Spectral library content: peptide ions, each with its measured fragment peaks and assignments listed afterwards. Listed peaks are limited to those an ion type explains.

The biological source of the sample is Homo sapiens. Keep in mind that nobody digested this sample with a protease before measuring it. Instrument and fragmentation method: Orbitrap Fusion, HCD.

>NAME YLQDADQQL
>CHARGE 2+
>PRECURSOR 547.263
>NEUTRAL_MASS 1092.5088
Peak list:
84.04 63 Imm-Q-NH3; 86.10 100 Imm-L/I; 88.04 9 Imm-D; 101.07 54 Imm-Q; 132.10 51 y1;
136.08 81 Imm-Y; 159.08 3 int. DA-CO; 187.07 10 int. DA; 242.15 27 y2-H2O; 243.14 37 y2-NH3;
244.09 27 int. QD; 249.16 53 a2; 257.13 4 int. QQ; 260.16 21 y2; 277.16 27 b2;
302.10 5 int. DAD; 315.13 9 int. QDA; 357.18 5 int. LQD; 370.21 4 y3-H2O; 371.20 8 y3-NH3;
372.16 9 int. DQQ; 388.22 10 y3; 405.22 20 b3; 430.16 17 int. QDAD; 486.22 11 y4-NH3;
503.25 20 y4; 520.25 21 b4; 538.26 12 prec-H2O++; 538.76 20 prec-NH3++; 563.29 4 a5;
591.28 38 b5; 672.29 3 y6-NH3; 688.30 4 b6-H2O; 689.31 7 y6; 706.31 42 b6;
816.36 4 b7-H2O; 834.37 27 b7; 944.42 4 b8-H2O; 945.41 8 b8-NH3; 962.43 45 b8
Certainty: 99%

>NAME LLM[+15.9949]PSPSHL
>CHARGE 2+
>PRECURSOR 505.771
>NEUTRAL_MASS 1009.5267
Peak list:
86.10 73 Imm-L/I; 110.07 31 Imm-H; 132.10 11 y1; 157.10 9 int. PS-CO; 167.08 5 int. PS-H2O;
185.09 8 int. PS; 199.18 35 a2; 225.10 5 int. SH; 227.18 34 b2; 245.10 4 int. M[+15.9949]P;
251.15 5 y2-H2O; 261.13 4 int. LM[+15.9949]; 269.16 24 y2; 304.14 5 int. PSH-H2O; 310.21 6 b3-CH4SO;
322.15 4 int. PSH; 338.18 2 y3-H2O; 356.19 5 y3; 360.69 8 y7-CH4SO++; 374.21 35 b3;
392.69 42 y7++; 435.23 4 y4-H2O; 440.22 3 b8++; 449.23 6 y8++; 453.25 27 y4;
473.77 8 prec-CH4SO++; 497.26 5 prec-NH3++; 522.27 3 y5-H2O; 540.28 12 y5; 619.32 10 y6-H2O;
637.33 100 y6; 720.37 7 y7-CH4SO; 766.36 3 y7-H2O; 784.37 26 y7
Certainty: 99%

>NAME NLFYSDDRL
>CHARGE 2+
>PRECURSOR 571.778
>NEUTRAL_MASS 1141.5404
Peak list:
86.10 27 Imm-L/I; 87.06 2 a1; 88.04 7 Imm-D; 112.09 2 Imm-R-NH3; 120.08 32 Imm-F;
132.10 2 y1; 136.08 14 Imm-Y; 200.14 76 a2; 203.07 2 int. SD; 211.11 1 b2-NH3;
228.13 36 b2; 251.12 1 y4-NH3++; 271.18 3 y2-NH3; 283.14 6 int. FY-CO; 288.20 12 y2;
311.14 2 int. FY; 318.09 1 int. SDD; 347.21 2 a3; 357.19 2 b3-H2O; 358.18 2 b3-NH3;
375.20 28 b3; 386.20 1 y3-NH3; 403.23 19 y3; 458.21 3 y7++; 506.23 1 b8++;
514.76 1 y8++; 518.26 5 y4; 538.27 4 b4; 562.77 4 prec-H2O++; 563.27 4 prec-NH3++;
605.29 29 y5; 750.34 2 y6-H2O; 751.33 1 y6-NH3; 768.35 71 y6; 897.41 2 y7-H2O;
915.42 100 y7; 1028.50 1 y8
Certainty: 99%

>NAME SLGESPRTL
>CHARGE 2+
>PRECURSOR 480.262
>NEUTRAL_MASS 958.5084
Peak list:
84.04 4 Imm-E-H2O; 86.10 55 Imm-L/I; 102.05 2 Imm-E; 112.09 2 Imm-R-NH3; 132.10 7 y1;
143.12 4 int. LG-CO; 159.08 2 int. GE-CO; 171.11 2 int. LG; 173.13 100 a2; 187.07 4 int. GE;
201.12 35 b2; 258.14 4 b3; 372.22 2 y3-NH3; 380.20 2 y7++; 387.19 6 b4;
414.71 2 b8++; 436.74 1 y8++; 469.28 3 y4-NH3; 471.26 9 prec-H2O++; 474.22 2 b5;
486.30 12 y4; 573.34 24 y5; 702.38 7 y6; 741.39 3 y7-H2O; 759.40 96 y7;
828.42 3 b8
Certainty: 99%